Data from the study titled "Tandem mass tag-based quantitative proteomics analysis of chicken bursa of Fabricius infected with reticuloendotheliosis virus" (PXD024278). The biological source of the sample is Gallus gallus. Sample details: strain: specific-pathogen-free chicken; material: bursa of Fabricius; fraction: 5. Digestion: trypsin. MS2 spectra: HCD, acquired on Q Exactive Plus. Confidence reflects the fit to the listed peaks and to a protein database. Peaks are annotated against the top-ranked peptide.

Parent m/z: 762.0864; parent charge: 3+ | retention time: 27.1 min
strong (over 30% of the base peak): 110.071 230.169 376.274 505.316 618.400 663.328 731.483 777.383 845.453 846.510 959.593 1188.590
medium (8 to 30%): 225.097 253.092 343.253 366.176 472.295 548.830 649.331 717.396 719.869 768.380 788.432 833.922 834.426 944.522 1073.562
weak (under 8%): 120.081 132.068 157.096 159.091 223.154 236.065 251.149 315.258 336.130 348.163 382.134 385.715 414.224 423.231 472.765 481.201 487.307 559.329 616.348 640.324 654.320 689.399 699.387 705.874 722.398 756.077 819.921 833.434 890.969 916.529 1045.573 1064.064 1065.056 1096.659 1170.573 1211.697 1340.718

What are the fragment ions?
* 376.274 = y1
* 505.316 = y2
* 618.400 = y3
* 731.483 = y4
* 846.510 = y5
* 959.593 = y6
* 1096.659 = y7
* 548.830 = y7^2+
* 1340.718 = y9
* 343.253 = b1
* 472.295 = b2
* 559.329 = b3
* 616.348 = b4
* 717.396 = b5
* 788.432 = b6
* 845.453 = b7
* 944.522 = b8
* 1073.562 = b9
* 1188.590 = b10
* 663.328 = b11^2+
* 719.869 = b12^2+
* 777.383 = b13^2+
* 833.922 = b14^2+
* 487.307 = y2-H2O
* 699.387 = b5-H2O
* 1170.573 = b10-H2O
* 654.320 = b11-H2O^2+
* 768.380 = b13-H2O^2+
* 315.258 = a1
* 689.399 = a5
* 916.529 = a8
* 1045.573 = a9
* 756.077 = parent-H2O^3+
* 157.096 = int(GV)
* 223.154 = int(HL-CO)
* 225.097 = int(DH-CO)
* 251.149 = int(HL)
* 253.092 = int(DH)
* 366.176 = int(DHL)
* 382.134 = int(EDH)
* 481.201 = int(VEDH)
* 110.071 = immonium H
* 230.169 = tag ion
* 834.426 = b14^2+ isotope

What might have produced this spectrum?
[TMT6plex]-LESGTAGVEDHLDLLEK[TMT6plex]
Conf.: 0.99

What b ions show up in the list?
b1, b2, b3, b4, b5, b6, b7, b8, b9, b10, b11, b12, b13 and b14.

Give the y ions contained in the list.
y1, y2, y3, y4, y5, y6, y7 and y9.

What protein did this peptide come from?
Apolipoprotein A-IV (apoAIV, O93601), residues 332 to 348 (shared; other genes: 1).

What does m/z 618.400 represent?
Peak at m/z 618.400, assigned y3: the last 3 residues (LEK), charge 1+.